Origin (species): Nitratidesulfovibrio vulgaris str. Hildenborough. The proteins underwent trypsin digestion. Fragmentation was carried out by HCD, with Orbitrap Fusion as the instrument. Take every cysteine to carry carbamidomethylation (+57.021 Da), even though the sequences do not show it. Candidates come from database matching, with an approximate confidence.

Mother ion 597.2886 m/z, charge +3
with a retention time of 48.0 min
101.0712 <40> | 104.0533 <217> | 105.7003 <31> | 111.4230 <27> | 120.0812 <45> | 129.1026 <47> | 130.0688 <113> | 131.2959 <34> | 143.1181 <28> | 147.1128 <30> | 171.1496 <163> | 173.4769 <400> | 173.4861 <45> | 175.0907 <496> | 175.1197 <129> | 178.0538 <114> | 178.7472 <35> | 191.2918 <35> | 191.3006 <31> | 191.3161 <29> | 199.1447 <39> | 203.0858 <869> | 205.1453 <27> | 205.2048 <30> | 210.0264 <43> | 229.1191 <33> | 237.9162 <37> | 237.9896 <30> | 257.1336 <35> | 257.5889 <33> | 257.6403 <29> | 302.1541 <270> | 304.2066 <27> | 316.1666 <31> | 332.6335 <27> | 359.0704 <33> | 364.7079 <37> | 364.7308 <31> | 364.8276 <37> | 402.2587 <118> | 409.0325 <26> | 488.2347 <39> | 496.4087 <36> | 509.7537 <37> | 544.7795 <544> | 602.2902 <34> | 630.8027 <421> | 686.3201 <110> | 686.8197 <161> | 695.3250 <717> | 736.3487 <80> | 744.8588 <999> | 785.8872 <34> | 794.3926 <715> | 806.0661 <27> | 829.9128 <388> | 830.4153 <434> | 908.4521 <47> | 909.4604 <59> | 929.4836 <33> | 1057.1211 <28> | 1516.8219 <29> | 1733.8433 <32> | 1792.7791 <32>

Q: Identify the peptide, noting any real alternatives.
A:
* MAVVEGDLQTDNDARR (99%)

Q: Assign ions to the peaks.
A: 101.0712 (imm. Q), 104.0533 (imm. M), 171.1496 (VV-CO internal), 175.0907 (a2), 175.1197 (y1), 199.1447 (VV internal), 203.0858 (b2), 229.1191 (VE internal), 302.1541 (b3), 316.1666 (y5^2), 402.2587 (y3), 488.2347 (y8^2), 544.7795 (y9^2), 602.2902 (y10^2), 630.8027 (y11^2), 686.3201 (y12-H2O^2), 686.8197 (y12-H2O^2+i), 695.3250 (y12^2), 736.3487 (y13-NH3^2), 744.8588 (y13^2), 785.8872 (y14-NH3^2), 794.3926 (y14^2), 829.9128 (y15^2), 830.4153 (y15^2+i)